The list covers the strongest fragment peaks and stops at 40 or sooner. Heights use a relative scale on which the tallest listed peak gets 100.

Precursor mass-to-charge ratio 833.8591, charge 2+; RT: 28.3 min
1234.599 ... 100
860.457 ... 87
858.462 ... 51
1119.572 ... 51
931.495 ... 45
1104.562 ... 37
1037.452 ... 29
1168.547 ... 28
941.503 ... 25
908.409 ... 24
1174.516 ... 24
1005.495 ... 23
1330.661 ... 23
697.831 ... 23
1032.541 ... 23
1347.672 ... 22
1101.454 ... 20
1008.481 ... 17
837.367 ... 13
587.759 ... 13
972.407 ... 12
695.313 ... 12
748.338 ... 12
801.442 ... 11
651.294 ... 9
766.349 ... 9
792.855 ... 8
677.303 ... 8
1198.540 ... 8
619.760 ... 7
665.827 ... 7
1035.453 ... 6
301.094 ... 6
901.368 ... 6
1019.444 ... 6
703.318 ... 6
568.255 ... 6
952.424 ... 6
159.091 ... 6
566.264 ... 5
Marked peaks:
1037.452,y8-CH4SO
908.409,y7-CH4SO
1174.516,y9-CH4SO
1101.454,y8
837.367,y6-CH4SO
587.759,y9-CH4SO++
972.407,y7
695.313,b5
748.338,b6-H2O
651.294,y5-CH4SO
766.349,b6
677.303,b5-H2O
619.760,y9++
901.368,y6
568.255,y4
952.424,b7
159.091,immonium W
566.264,b4
Rank 1: ELWHEAWM(+15.99)YEEK
Estimated probability: 0.90
Calculated monoisotopic mass: 1665.7133 Da | Precursor mass error: -5.8 ppm | Matched intensity: 26% | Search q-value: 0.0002 | Source protein: Uncharacterized protein (PPAR00522_LOCUS13487, A0A6U0WT60) | Measured neutral mass: 1665.704 Da | Order taken from the database: E1-W3, Y9-K12

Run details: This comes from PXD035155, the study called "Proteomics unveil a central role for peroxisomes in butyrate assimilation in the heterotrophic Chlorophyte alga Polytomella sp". Source organism: Polytomella sp. SAG 198.80. Recorded for this sample: strain: SAG 198.80; material: cells; medium: HAP medium with acetate (1 gC/L); time: exponential growth phase. Proteins were cut into peptides with trypsin. Mass spectrometer: Q Exactive HF.